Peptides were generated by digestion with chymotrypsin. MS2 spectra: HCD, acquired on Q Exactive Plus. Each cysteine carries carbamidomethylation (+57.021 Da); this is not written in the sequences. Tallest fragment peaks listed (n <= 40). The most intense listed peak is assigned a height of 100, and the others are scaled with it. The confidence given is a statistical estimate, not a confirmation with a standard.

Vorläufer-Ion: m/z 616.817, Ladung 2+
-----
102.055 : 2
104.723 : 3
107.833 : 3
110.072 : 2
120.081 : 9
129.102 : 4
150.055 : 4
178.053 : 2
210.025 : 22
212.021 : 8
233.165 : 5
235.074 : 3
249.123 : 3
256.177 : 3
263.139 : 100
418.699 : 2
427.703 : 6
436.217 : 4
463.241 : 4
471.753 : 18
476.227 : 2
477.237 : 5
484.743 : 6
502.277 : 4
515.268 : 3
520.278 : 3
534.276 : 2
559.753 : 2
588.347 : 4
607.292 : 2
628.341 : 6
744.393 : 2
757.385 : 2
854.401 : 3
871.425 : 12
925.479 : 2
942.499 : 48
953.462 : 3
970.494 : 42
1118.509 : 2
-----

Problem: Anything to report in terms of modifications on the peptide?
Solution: No modifications to list.

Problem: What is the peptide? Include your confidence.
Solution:
* RVKEDENVPF | 99%

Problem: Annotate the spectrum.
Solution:
mz,ion
263.14,y(2)
256.18,b(2)
628.34,b(5)
757.39,b(6)
871.43,b(7)
436.22,b(7)²⁺
970.49,b(8)
534.28,b(9)²⁺
854.40,b(7)-NH3
427.70,b(7)-NH3²⁺
953.46,b(8)-NH3
477.24,b(8)-NH3²⁺
942.50,a(8)
102.06,imm. E
120.08,imm. F

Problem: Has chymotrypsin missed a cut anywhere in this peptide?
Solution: No.

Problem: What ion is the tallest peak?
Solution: At m/z 263.139: y(2), corresponding to the last 2 residues (PF), charge 1+.

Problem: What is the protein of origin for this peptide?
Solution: Ras-related protein Ral-A (RALA, P11233), residues 113 to 122.